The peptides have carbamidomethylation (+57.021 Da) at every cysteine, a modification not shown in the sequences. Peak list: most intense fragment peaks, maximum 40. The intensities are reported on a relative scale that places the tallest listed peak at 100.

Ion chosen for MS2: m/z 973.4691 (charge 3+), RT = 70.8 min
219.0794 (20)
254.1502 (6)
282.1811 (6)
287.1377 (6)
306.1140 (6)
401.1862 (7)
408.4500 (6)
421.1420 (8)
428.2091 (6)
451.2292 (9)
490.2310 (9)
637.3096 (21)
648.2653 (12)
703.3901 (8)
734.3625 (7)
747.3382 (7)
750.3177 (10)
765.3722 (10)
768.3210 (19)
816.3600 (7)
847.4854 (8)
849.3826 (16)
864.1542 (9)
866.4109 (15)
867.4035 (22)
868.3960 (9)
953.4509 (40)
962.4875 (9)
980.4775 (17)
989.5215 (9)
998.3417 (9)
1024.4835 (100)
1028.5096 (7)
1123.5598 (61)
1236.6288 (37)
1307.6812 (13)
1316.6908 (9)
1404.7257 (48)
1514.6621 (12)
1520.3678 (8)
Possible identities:
  M[Oxidation]ASLADYVISDAM[Oxidation]NPALVASTQWFER, fairly high
Theoretical neutral mass: 2917.3626 Da
Precursor mass error: +7.8 ppm
Share of listed intensity explained: 79%
Backbone bonds with an ion: 16 of 25
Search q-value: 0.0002
Protein match: Adenylosuccinate lyase (purB, B0MBN7)
Observed mass: 2917.385 Da
Residues whose order the peaks leave open: M1-A2, L4-A5, D6-Y7, S10-N14, F24-R26
Labelled peaks: 219.0794: b2, 282.1811: internal PAL, 287.1377: y2-NH3, 306.1140: b3, 401.1862: b4-H2O, 421.1420: internal SDAM[Oxidation], 451.2292: y3, 490.2310: b5, 637.3096: y4, 750.3177: b7-H2O, 765.3722: y5, 768.3210: b7, 849.3826: b8-H2O, 866.4109: y6, 867.4035: b8, 953.4509: y7, 980.4775: b9, 1024.4835: y8, 1123.5598: y9, 1236.6288: y10, 1307.6812: y11, 1404.7257: y12, 1514.6621: b14

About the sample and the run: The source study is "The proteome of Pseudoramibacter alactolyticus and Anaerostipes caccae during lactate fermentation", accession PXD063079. The study's record names Anaerostipes caccae and Pseudoramibacter alactolyticus. The sample: material: cells; time: mid-exponential phase. Proteolysis: trypsin. Spectra were acquired by HCD fragmentation; the instrument was Q Exactive.